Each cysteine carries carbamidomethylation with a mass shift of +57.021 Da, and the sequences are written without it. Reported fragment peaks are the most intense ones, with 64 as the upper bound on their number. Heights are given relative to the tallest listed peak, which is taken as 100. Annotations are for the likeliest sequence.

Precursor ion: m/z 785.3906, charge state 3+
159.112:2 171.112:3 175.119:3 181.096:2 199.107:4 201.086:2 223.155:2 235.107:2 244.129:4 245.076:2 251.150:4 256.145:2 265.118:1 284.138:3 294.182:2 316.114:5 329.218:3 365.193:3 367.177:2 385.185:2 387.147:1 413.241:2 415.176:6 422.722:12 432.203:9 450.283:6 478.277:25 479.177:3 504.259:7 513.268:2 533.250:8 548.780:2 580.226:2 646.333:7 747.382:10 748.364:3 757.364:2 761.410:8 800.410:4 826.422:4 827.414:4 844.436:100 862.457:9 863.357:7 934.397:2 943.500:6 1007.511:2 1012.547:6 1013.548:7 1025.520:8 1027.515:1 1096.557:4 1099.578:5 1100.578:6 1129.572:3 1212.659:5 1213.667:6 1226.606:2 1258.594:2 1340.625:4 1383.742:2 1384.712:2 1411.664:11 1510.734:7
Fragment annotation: 175.119 [y(1) +R] | 432.203 [y(3) +PC] | 533.250 [y(4) +T] | 646.333 [y(5) +L] | 747.382 [y(6) +T] | 844.436 [y(7) +P] | 422.722 [y(7)(2+)] | 943.500 [y(8) +V] | 1129.572 [y(10) +DA] | 251.150 [b(2) +HL] | 365.193 [b(4) +GG] | 478.277 [b(5) +I] | 761.410 [b(7) +PW] | 862.457 [b(8) +T] | 1025.520 [b(9) +Y] | 513.268 [b(9)(2+)] | 1096.557 [b(10) +A] | 548.780 [b(10)(2+)] | 1340.625 [b(12) +ED] | 1411.664 [b(13) +A] | 1510.734 [b(14) +V] | 415.176 [y(3)-NH3] | 826.422 [y(7)-H2O] | 827.414 [y(7)-NH3] | 1007.511 [b(9)-H2O] | 504.259 [b(9)-H2O(2+)] | 223.155 [a(2)] | 450.283 [a(5)] | 171.112 [internal LG] | 181.096 [internal PT-H2O] | 199.107 [internal PT] | 201.086 [internal AE] | 235.107 [internal YA] | 245.076 [internal ED] | 256.145 [internal PW-CO] | 265.118 [internal TY] | 284.138 [internal PW] | 316.114 [internal AED] | 367.177 [internal PWT-H2O] | 385.185 [internal PWT] | 413.241 [internal PTLT] | 479.177 [internal YAED]
First choice: HLGGIPWTYAEDAVPTLTPCR, probability 0.99
Modifications: only the fixed ones
Molecular formula: C106H160N28O31S
Calculated monoisotopic mass: 2353.1525 Da
Explained intensity: 80%
Bond coverage: 16 of 20
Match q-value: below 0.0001
Measured neutral mass: 2353.150 Da
Order not fixed by the main ion series: H1-L2, P6-W7, P19-C20

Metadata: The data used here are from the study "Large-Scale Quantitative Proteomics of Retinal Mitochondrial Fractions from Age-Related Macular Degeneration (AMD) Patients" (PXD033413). The sample was taken from Homo sapiens. Recorded for this sample: material: retinal pigment epithelium, organelle-enriched fraction; clinical group: early AMD (Minnesota Grading System stage 2). Protease used: trypsin. The peptides were measured on Orbitrap Fusion Lumos.